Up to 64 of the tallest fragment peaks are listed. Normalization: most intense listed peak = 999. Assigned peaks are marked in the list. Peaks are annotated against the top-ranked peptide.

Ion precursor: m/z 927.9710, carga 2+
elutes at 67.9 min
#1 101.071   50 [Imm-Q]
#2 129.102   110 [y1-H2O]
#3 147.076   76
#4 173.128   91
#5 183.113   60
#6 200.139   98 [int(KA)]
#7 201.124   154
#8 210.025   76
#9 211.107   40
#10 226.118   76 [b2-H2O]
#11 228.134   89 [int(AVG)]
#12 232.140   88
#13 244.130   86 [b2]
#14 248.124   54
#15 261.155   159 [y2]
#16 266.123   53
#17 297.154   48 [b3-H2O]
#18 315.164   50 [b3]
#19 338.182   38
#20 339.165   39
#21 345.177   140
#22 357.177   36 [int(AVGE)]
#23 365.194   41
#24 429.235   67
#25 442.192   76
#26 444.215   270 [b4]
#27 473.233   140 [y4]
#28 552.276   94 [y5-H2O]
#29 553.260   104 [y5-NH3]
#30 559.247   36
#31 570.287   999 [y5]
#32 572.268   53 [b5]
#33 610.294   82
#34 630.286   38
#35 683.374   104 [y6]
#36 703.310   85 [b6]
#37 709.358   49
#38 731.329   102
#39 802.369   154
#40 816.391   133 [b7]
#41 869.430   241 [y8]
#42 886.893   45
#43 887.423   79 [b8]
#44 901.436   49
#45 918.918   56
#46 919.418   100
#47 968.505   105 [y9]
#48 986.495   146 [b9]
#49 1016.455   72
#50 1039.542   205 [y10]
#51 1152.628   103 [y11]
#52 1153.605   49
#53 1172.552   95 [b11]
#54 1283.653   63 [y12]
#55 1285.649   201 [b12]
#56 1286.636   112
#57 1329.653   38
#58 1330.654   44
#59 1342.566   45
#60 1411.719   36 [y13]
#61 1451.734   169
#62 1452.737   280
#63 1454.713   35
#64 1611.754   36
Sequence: DKAEQMIAVGELPPDNK
Estimated confidence: high
Mods: none | Chemical formula: C79H131N21O28S | Theoretical neutral mass: 1853.9193 Da | Matched intensity: 60% | Cleavages seen: 12 of 16 | Organism: Marchantia polymorpha | Neutral mass: 1853.927 Da

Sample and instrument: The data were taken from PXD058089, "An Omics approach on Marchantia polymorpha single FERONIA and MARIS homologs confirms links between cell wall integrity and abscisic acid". This one is from Marchantia polymorpha. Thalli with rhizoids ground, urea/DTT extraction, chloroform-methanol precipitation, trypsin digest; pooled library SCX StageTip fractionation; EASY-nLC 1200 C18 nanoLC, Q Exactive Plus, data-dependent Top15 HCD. Conditions of this sample: run type: fraction series; material: thallus with rhizoids; pooled conditions: Tak-1, Tak-2, Mpfer-1, Mpmri-1; extract: strong cation exchange fractionation; fraction: SCX fraction 5. enzyme=trypsin. The peptide ions were fragmented by HCD; the mass spectrometer was Q Exactive Plus.